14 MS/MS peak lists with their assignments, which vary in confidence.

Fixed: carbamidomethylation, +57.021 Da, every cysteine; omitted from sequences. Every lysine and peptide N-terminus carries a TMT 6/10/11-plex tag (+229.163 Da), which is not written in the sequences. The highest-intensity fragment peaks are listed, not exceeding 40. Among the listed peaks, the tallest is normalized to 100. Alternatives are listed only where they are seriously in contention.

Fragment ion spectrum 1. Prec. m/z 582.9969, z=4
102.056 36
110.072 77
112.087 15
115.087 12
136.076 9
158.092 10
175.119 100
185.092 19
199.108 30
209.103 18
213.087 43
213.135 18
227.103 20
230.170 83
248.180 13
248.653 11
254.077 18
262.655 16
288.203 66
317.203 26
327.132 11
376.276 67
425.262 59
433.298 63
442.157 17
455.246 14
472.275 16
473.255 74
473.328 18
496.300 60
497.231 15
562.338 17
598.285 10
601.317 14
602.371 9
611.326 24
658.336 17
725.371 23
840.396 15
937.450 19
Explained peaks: none
Putative peptide: unidentified

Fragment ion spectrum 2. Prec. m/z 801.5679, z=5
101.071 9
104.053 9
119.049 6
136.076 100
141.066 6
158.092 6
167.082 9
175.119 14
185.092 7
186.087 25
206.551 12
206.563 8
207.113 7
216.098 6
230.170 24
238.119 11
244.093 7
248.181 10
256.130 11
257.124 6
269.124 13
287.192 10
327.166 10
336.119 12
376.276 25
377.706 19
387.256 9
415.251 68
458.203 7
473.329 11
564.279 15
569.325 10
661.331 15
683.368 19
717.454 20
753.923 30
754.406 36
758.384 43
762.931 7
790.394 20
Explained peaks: none
Putative peptide: no reliable match

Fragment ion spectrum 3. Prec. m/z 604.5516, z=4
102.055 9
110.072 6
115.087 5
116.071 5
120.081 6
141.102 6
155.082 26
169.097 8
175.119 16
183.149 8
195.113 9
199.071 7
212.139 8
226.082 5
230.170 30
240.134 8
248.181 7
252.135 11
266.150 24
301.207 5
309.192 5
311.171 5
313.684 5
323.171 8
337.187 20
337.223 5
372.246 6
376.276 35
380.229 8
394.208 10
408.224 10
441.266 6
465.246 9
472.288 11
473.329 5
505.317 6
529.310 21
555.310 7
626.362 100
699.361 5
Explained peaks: none
Putative peptide: no confident match

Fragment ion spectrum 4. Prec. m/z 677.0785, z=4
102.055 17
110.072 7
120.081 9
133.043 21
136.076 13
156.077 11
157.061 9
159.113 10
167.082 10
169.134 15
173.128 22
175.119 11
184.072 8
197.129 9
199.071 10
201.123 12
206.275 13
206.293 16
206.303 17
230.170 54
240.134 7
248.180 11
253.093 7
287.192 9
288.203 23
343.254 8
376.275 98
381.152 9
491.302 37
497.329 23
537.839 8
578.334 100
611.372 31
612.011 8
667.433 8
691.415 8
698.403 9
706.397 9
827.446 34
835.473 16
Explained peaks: none
Putative peptide: not identified

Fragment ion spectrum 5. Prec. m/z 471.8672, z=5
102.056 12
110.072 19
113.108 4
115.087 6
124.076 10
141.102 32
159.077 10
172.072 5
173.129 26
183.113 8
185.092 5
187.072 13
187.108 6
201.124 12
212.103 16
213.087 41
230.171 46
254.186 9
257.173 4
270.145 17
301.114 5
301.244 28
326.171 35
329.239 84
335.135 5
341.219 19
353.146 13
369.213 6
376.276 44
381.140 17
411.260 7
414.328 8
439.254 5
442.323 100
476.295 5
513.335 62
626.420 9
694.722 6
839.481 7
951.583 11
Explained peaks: none
Putative peptide: no confident match

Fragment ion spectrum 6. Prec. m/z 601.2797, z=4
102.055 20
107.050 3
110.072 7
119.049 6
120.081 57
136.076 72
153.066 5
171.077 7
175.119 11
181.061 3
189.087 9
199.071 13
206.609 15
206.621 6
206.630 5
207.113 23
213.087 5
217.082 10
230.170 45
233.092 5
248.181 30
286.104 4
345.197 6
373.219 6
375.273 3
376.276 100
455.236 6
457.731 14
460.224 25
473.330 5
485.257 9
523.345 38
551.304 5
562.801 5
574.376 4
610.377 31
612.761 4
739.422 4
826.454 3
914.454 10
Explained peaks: none
Putative peptide: not identified

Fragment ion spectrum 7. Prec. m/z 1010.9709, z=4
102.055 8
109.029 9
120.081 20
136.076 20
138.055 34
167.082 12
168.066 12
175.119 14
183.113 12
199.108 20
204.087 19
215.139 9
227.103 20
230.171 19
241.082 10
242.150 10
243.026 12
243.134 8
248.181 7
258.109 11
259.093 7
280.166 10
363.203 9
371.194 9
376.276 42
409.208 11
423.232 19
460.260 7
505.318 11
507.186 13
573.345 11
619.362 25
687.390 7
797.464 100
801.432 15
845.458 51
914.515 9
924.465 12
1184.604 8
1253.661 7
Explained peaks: none
Putative peptide: no reliable match

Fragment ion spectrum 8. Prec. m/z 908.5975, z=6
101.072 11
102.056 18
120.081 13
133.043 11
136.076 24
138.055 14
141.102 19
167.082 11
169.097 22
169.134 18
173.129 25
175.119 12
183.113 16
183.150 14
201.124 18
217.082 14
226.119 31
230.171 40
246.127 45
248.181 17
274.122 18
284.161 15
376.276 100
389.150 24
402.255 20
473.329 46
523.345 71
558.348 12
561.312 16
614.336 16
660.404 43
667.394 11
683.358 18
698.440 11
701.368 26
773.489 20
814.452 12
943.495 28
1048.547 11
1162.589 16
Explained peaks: none
Putative peptide: no confident match

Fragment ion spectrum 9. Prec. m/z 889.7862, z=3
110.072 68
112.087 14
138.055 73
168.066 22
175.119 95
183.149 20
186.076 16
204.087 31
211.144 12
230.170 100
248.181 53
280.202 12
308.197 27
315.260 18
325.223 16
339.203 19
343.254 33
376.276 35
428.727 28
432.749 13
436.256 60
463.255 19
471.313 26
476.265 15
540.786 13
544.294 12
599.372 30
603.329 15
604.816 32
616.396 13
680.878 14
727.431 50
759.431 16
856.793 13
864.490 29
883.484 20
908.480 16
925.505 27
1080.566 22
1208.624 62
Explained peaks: y1 +R at 175.119, y6 at 759.431, b1 +L at 343.254, b2 +Q at 471.313, b3 +Q at 599.372, b4 +Q at 727.431, b5 +H at 864.490, b5++ at 432.749, b6++ +S at 476.265, b7 +E at 1080.566, b7++ at 540.786, b8 +Q at 1208.624, b8++ at 604.816, y8-H3PO4 at 925.505, y8-H3PO4++ at 463.255, y12-H3PO4++ at 680.878, a1 at 315.260, precursor-H3PO4+++ at 856.793, int. PL-CO at 183.149, int. PL at 211.144, int. PPL at 308.197, int. PLQ at 339.203, int. QPPL at 436.256, immonium H at 110.072, immonium R-NH3 at 112.087, intact tag at 230.170
Putative peptide: LQQQHSEQPPLQPS[Phospho]PVMTRR isolated at M+1 (prob. 95%)
Backbone bonds with an ion: 10 of 19

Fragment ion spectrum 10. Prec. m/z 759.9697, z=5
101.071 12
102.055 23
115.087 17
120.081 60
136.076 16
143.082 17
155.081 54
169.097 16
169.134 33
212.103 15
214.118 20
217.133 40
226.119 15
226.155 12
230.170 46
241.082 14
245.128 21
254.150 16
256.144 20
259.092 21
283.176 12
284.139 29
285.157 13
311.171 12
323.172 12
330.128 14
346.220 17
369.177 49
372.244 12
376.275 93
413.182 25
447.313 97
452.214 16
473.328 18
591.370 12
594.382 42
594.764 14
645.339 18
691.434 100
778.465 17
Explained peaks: none
Putative peptide: unknown

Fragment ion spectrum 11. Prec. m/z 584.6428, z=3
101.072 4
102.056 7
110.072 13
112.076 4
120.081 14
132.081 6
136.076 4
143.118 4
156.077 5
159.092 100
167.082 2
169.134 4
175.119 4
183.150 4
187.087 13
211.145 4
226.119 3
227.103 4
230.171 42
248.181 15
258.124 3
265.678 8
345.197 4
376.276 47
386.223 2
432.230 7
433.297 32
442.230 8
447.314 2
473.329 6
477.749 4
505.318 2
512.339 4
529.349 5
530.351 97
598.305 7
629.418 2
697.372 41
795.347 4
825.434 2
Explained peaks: y1 +K at 376.276, y2 +G at 433.297, y3 +P at 530.351, y3++ at 265.678, y4 +V at 629.418, b1 +D at 345.197, b2 +S at 432.230, b5 +PS[Phospho]V at 795.347, y3-H2O at 512.339, b4-H3PO4 at 598.305, b5-H3PO4 at 697.372, int. WA at 258.124, immonium W at 159.092, intact tag at 230.171
Putative peptide: DSPS[Phospho]VWAAVPGK (prob. 95%)
Error: +0.3 ppm | Backbone bonds with an ion: 7 of 11

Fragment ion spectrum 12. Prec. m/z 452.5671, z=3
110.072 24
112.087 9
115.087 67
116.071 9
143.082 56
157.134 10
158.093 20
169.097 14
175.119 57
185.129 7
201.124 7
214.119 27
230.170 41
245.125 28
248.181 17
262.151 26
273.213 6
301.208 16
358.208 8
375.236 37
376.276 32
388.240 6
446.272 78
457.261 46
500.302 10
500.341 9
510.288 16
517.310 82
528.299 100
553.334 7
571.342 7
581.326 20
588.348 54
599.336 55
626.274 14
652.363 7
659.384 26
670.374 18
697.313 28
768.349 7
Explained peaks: y1 +R at 175.119, y2 +S at 262.151, y3 +L at 375.236, y4 +A at 446.272, y5 +A at 517.310, y6 +A at 588.348, y7 +A at 659.384, b1 +A at 301.208, b2 +S at 388.240, b4 +S[Phospho]A at 626.274, b5 +A at 697.313, b6 +A at 768.349, y1-NH3 at 158.093, y2-NH3 at 245.125, y3-NH3 at 358.208, b3-H3PO4 at 457.261, b4-H3PO4 at 528.299, b5-H3PO4 at 599.336, b6-H3PO4 at 670.374, a1 at 273.213, int. AA-CO at 115.087, int. AA at 143.082, int. AL-CO at 157.134, int. AL at 185.129, int. LS at 201.124, int. AAA at 214.119, immonium R-NH3 at 112.087, intact tag at 230.170
Putative peptide: ASS[Phospho]AAAAAALSR (prob. 85%) or AS[Phospho]SAAAAAALSR (prob. 10%)
The peaks do not settle the modification site.
Error: -1.0 ppm | Backbone bonds with an ion: 10 of 11

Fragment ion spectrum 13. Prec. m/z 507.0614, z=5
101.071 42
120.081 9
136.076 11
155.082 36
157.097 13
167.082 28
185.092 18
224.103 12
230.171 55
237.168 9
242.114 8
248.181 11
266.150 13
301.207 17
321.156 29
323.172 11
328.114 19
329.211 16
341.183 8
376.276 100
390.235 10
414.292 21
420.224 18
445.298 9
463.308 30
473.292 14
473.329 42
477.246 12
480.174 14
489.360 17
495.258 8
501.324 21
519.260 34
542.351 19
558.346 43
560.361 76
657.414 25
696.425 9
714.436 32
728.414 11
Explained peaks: none
Putative peptide: unknown

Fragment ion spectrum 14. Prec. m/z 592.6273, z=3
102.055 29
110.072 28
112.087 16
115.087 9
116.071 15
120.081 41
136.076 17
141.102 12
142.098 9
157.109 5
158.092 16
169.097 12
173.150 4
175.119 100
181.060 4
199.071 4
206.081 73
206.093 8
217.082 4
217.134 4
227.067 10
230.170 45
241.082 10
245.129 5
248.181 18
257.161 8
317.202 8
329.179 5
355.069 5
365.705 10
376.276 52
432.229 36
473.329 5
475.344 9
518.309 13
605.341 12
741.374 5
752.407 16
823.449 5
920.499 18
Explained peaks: y1 +R at 175.119, y4 +PFV at 518.309, y5 +S at 605.341, y6 +F at 752.407, y7 +A at 823.449, y8 +P at 920.499, b1 +S at 317.202, b2 +D at 432.229, y1-H2O at 157.109, y1-NH3 at 158.092, y2-NH3 at 257.161, b4-H3PO4++ at 329.179, immonium R-NH3 at 112.087, immonium F at 120.081, intact tag at 230.170
Putative peptide: SDS[Phospho]RTPAFSPFVR (prob. 75%) or SDSRT[Phospho]PAFSPFVR (prob. 25%)
The peaks do not settle the modification site.

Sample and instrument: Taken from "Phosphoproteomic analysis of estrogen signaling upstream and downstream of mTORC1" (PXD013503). The biological source of the sample is Homo sapiens. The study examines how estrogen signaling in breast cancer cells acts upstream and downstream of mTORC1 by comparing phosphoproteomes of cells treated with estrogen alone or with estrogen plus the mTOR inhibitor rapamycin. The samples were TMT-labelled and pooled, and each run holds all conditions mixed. Instrument used: Q Exactive.